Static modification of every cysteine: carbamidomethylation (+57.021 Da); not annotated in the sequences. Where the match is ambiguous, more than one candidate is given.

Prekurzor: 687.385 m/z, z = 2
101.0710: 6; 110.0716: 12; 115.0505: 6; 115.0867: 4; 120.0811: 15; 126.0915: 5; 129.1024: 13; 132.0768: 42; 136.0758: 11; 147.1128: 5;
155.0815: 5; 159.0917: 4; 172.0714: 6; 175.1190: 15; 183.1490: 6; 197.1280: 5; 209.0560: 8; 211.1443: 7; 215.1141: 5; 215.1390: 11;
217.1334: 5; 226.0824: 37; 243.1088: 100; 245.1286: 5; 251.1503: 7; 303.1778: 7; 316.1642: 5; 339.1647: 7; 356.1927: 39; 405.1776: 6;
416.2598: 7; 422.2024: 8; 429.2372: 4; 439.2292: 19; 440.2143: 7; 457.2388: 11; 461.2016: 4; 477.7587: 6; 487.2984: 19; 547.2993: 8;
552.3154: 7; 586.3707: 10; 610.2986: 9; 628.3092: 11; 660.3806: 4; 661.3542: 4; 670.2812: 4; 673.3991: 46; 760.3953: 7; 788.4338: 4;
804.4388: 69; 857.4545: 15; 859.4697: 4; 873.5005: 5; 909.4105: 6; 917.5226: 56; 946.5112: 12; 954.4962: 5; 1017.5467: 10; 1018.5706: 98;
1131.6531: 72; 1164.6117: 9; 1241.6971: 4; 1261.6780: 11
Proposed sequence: NQLTLMSVALQR
Probability: 99%
Mods: none; Calculated monoisotopic mass: 1372.7497 Da; Explained intensity: 67%; Cleavages seen: 10 of 11; From protein: Eukaryotic translation initiation factor 3 subunit A (v1g190699, A7SK48); Protein's organism: Nematostella vectensis; Observed mass: 1372.755 Da; Order not fixed by the main ion series: N1-Q2
Peak identities:
ion	m/z
y1 +R	175.12
y2 +Q	303.18
y3 +L	416.26
y4 +A	487.30
y5 +V	586.37
y6 +S	673.40
y7 +M	804.44
y8 +L	917.52
y9 +T	1018.57
y10 +L	1131.65
b2 +NQ	243.11
b3 +L	356.19
b4 +T	457.24
y11-H2O	1241.70
b2-NH3	226.08
b3-NH3	339.16
b4-H2O	439.23
b4-NH3	440.21
b5-H2O	552.32
a2	215.11
LT-H2O internal	197.13
LT internal	215.14
immonium Q	101.07

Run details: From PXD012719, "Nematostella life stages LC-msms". Origin (species): Nematostella vectensis. The sample was digested using trypsin. The experiment used Q Exactive as its mass spectrometer. Charge deconvolution was applied to those fragments whose charge was readable.